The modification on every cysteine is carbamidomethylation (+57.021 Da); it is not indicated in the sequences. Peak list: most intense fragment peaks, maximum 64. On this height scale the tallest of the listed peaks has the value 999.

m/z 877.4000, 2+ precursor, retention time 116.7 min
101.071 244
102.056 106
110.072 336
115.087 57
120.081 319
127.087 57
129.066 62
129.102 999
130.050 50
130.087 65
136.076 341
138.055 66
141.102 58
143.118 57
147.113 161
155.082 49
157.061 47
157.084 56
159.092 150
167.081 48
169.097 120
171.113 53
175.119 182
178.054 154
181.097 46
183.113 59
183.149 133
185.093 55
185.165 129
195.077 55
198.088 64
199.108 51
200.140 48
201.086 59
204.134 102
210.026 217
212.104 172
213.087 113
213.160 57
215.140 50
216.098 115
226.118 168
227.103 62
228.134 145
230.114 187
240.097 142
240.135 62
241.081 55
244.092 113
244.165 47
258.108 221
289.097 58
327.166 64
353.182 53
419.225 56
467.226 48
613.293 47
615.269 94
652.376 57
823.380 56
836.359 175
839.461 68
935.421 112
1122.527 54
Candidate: QEINFWVECQSQGK as its M+1 isotope, probability 0.65; QEIN[+0.9840]FWVECQSQGK, probability 0.20
A deamidated peptide is hard to tell from a heavier isotope of the unmodified one.
Taxon: Homo sapiens; Neutral mass: 1752.785 Da (M+1 peak)
Matched peaks, assuming the first: 147.113 [y1 +K], 204.134 [y2 +G], 419.225 [y4 +SQ], 836.359 [y7 +ECQ], 935.421 [y8 +V], 258.108 [b2 +QE], 129.102 [y1-H2O], 130.087 [y1-NH3], 240.097 [b2-H2O], 241.081 [b2-NH3], 353.182 [b3-H2O], 467.226 [b4-H2O], 101.071 [a1], 230.114 [a2], 102.056 [imm. E], 120.081 [imm. F], 159.092 [imm. W]

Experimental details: organism=Homo sapiens. Sample details: material: peripheral blood mononuclear cells; treatment: untreated control; extract: cytoplasmic proteins; method: LC-MS/MS, Q Exactive. The protein sample was treated with trypsin for digestion. Fragmentation technique: HCD.